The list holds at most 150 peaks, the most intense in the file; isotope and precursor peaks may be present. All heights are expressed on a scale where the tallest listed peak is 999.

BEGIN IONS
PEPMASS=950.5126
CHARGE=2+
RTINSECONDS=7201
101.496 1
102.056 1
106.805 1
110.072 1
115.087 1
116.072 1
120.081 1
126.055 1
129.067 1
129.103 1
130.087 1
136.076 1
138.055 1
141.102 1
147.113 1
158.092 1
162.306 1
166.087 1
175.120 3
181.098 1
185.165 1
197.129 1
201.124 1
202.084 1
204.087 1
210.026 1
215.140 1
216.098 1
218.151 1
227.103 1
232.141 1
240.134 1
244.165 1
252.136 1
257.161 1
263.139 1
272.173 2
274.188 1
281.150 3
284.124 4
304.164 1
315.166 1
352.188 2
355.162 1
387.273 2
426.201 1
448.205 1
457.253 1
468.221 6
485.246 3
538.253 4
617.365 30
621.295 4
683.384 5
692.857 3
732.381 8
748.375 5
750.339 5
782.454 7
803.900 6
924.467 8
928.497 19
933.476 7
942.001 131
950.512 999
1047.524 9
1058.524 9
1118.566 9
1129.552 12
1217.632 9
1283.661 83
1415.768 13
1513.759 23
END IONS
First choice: RAGAEVVVASVEDTEIVR
P(correct): 99%
Modified residues: none
Elemental formula: C80H138N24O29
Backbone bonds with an ion: 10 of 17
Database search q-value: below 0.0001
Protein: DJ-1 family protein (BN1205_031580, B9PZH8)
Protein's organism: Toxoplasma gondii
Order not fixed by the main ion series: R1-E5, S10-E12
Labelled peaks:
- imm E, 102.056
- internal-AG, 129.067
- y1-NH3, 158.092
- y1, 175.120
- y2-NH3, 257.161
- y2, 274.188
- y3, 387.273
- a5, 457.253
- b5-NH3, 468.221
- b5, 485.246
- y5, 617.365
- b7, 683.384
- b14(2+), 692.857
- y6, 732.381
- b15-H2O(2+), 748.375
- b8, 782.454
- precursor-NH3(2+), 942.001
- precursor(2+), 950.512
- y9, 1047.524
- y10, 1118.566
- y11, 1217.632
- b13, 1283.661
- y13, 1415.768
- b15, 1513.759

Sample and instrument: The study covers Homo sapiens and Toxoplasma gondii RH. Experimental condition: strain: RH AP2XII-1 mAID / AP2XI-2 mAID; material: infected human foreskin fibroblast cells; genotype: AP2XII-1 and AP2XI-2 conditional double knockdown (auxin-inducible degron); treatment: indole-3-acetic acid (AP2 depletion); time: 48 h; medium: DMEM with 10% fetal bovine serum. Digestion was done with trypsin. Acquired on Q Exactive HF.